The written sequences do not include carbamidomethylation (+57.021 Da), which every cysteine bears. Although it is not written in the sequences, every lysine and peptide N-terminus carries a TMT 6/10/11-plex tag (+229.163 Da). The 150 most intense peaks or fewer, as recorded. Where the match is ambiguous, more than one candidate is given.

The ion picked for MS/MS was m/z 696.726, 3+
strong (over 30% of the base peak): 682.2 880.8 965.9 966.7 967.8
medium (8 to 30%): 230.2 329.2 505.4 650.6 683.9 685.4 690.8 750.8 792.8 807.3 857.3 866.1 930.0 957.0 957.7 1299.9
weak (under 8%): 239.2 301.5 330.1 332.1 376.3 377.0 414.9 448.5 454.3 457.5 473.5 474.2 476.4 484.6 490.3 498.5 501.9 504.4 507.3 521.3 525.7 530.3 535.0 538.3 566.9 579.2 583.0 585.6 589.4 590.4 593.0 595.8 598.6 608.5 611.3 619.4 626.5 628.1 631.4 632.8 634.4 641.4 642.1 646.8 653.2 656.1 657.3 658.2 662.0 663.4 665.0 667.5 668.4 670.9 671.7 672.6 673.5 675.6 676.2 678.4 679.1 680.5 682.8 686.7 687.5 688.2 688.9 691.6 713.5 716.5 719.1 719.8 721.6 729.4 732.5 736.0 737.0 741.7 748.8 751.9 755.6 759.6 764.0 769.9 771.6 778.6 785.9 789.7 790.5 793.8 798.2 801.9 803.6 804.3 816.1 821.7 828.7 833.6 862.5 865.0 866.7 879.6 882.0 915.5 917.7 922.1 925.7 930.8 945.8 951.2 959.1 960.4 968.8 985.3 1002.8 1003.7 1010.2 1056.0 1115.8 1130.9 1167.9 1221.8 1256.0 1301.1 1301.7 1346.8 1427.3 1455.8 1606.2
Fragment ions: y1+ at 376.3; y2+ at 505.4; y7++ at 501.9; y10+ at 1299.9; y10++ at 650.6; y12++ at 750.8; y13++ at 807.3; y14++ at 880.8; b1+ at 329.2; b2+ at 476.4; b3+ at 589.4; b5+ at 789.7; b13++ at 792.8; b14++ at 857.3; b5-H2O+ at 771.6; a2+ at 448.5; b3+ isotope at 590.4; y10+ isotope at 1301.1
Putative peptide: VFLTVPSLSSTAEEK, carrying a sodium ion in place of a proton (+21.982 Da) at an undetermined site (0.90)
From protein: Laminin subunit alpha-4 (Lama4, P97927)
Residues: 940-954
Taxon: Mus musculus
Neutral mass: 2087.156 Da

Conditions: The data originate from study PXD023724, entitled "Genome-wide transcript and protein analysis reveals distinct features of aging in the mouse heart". Sample source (organism): Mus musculus. Sample details: strain: Diversity Outbred; material: heart; mixed in run: 10 mice of ages 6, 12 and 18 months, both sexes. Digestion enzyme: trypsin. Acquired on Orbitrap Fusion with CID. Low-resolution MS/MS; allow 0.5 m/z on fragment masses.